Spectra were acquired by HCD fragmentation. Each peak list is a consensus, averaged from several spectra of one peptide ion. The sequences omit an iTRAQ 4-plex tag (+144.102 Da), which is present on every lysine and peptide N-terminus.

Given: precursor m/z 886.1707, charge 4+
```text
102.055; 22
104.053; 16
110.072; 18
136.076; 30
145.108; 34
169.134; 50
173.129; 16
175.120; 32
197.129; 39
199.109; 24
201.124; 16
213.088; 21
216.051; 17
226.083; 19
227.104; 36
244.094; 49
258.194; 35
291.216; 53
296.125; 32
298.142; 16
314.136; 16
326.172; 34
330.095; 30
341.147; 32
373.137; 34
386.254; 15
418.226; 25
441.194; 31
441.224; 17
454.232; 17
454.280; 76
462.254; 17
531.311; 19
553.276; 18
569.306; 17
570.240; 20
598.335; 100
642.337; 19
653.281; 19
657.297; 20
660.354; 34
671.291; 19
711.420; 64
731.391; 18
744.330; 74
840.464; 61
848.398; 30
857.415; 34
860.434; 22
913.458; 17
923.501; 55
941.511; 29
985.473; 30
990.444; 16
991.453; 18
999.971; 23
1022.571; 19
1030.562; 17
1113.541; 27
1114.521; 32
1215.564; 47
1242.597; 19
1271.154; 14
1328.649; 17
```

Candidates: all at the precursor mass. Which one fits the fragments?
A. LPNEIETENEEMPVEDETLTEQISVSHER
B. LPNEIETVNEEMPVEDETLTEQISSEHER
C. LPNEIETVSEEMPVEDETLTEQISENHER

Select B (LPNEIETVNEEMPVEDETLTEQISSEHER).

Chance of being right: 99%
Fragment annotation:
102.055: Imm-E
104.053: Imm-M
110.072: Imm-H
145.108: tag ion
175.120: y_1
258.194: b_1
326.172: internal PVE
341.147: internal PNE
373.137: internal NEE
441.194: internal PVED
441.224: y_3
454.232: internal PNEI
570.240: internal PVEDE
598.335: b_4
657.297: y_5
671.291: internal PVEDET
711.420: b_5
744.330: y_6
840.464: b_6
857.415: y_7
923.501: b_7-18
941.511: b_7
985.473: y_8
991.453: y_17-17(2+)
999.971: y_17(2+)
1022.571: b_8-18
1114.521: y_9
1215.564: y_10
1328.649: y_11